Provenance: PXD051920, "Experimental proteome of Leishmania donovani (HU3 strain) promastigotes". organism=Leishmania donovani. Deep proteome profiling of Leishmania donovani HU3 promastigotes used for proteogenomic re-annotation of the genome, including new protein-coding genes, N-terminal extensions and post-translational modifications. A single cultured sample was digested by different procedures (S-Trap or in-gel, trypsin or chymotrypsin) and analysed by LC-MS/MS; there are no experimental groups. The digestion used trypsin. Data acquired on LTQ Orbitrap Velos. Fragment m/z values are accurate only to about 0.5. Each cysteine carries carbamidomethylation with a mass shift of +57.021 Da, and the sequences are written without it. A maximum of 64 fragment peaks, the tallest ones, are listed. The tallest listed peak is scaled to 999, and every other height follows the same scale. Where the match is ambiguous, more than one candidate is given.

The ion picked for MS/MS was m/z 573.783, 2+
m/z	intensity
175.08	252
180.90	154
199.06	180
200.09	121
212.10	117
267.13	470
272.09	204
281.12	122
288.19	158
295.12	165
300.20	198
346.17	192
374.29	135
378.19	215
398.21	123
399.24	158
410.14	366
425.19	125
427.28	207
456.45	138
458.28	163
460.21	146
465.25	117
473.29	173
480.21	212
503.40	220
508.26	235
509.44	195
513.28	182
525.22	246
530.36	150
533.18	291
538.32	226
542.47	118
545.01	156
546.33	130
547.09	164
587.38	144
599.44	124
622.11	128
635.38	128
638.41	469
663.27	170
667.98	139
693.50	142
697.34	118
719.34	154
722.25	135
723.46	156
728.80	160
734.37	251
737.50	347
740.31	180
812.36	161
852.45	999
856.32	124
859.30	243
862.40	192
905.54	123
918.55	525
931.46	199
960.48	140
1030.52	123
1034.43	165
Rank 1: MYDVLFSGSK, probability 0.99
Formula: C52H79N11O16S | Matched intensity: 28% | Cleavages seen: 6 of 9 | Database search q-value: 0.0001 | Residues whose order the peaks leave open: M1-Y2, G8-K10
Ions assigned:
- 378.19: y4
- 525.22: y5
- 638.41: y6
- 737.50: y7
- 852.45: y8
- 295.12: b2
- 410.14: b3
- 856.32: b7
- 267.13: a2
- 508.26: y5-NH3 or y9²⁺